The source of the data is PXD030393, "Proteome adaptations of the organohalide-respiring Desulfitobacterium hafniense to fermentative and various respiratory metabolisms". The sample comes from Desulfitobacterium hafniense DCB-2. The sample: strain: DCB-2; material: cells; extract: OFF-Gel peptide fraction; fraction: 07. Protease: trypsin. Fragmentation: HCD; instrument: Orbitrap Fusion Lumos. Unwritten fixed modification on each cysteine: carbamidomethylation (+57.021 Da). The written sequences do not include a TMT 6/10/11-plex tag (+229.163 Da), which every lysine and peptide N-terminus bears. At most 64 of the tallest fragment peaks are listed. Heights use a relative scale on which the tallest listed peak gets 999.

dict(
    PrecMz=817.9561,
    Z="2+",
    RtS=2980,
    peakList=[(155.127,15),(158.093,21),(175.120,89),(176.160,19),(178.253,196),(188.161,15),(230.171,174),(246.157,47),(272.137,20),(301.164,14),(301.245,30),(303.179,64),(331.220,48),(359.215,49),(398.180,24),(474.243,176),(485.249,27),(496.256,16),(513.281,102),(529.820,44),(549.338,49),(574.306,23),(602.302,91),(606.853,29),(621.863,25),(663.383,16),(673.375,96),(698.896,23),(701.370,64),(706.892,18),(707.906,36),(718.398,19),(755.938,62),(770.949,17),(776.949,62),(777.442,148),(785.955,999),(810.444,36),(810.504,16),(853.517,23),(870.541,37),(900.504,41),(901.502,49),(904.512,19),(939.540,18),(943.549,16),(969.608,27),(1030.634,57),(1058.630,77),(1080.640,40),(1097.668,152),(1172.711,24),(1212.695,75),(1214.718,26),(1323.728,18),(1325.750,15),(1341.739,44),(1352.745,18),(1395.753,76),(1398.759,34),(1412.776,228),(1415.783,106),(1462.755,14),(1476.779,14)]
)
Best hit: EDQVKPSM[Oxidation]AR
Chance of being right: 0.99
Next best: none
Formula: C63[13C]8H121N17[15N]2O22S | Calculated monoisotopic mass: 1633.8863 Da | Share of listed intensity explained: 58% | Bonds covered: 8 of 9 | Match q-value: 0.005 | Protein match: Aspartyl/glutamyl-tRNA(Asn/Gln) amidotransferase subunit C (gatC, B8FP45) | Neutral mass: 1633.898 Da | Stretches of unproven order: P6-S7
Assignments:
m/z 175.120: y1
m/z 246.157: y2
m/z 359.215: b1
m/z 474.243: b2
m/z 602.302: b3
m/z 701.370: b4
m/z 1058.630: b5
m/z 529.820: b5 2+
m/z 621.863: b7 2+
m/z 158.093: y1-NH3
m/z 513.281: y5-CH4SO
m/z 870.541: y6-CH4SO
m/z 969.608: y7-CH4SO
m/z 1097.668: y8-CH4SO
m/z 1212.695: y9-CH4SO
m/z 1325.750: b8-CH4SO
m/z 331.220: a1
m/z 574.306: a3
m/z 673.375: a4
m/z 1030.634: a5
m/z 785.955: parent-CH4SO 2+
m/z 230.171: intact tag